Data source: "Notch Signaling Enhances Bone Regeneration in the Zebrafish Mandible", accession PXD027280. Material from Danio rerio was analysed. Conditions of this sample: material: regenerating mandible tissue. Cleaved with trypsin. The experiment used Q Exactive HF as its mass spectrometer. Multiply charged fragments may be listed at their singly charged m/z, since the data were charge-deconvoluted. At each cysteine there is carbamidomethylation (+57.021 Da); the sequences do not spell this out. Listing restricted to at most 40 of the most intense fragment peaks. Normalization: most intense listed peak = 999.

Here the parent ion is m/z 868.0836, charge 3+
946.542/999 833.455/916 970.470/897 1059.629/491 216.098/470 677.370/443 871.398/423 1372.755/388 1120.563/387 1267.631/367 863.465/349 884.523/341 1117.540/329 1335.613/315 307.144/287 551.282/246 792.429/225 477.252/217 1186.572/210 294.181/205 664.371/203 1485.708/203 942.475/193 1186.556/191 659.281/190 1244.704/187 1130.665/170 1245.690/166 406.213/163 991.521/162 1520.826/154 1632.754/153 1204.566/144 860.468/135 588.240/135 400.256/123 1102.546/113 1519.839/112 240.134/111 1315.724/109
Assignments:
- 294.181: y2 +FK
- 551.282: y4 +QE
- 664.371: y5 +I
- 792.429: y6 +Q
- 863.465: y7 +A
- 991.521: y8 +Q
- 1120.563: y9 +E
- 1267.631: y10 +F
- 1485.708: y12 +SM
- 871.398: b9
- 970.470: b10 +V
- 1117.540: b11 +F
- 1204.566: b12 +S
- 1335.613: b13 +M
- 1102.546: y9-H2O
- 1186.556: b12-H2O
- 942.475: a10
Putative peptide: RAAEGANSNVFSMFEQAQIQEFK - almost certain, 99%
Modified residues: none
Error: +0.3 ppm
Matched intensity: 43%
Bond coverage: 12 of 22
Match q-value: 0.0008
Source protein: Myosin regulatory light chain 2a (myl2a, E7FG54)
Taxon: Danio rerio
Stretches of unproven order: R1-N9, Q20-E21, F22-K23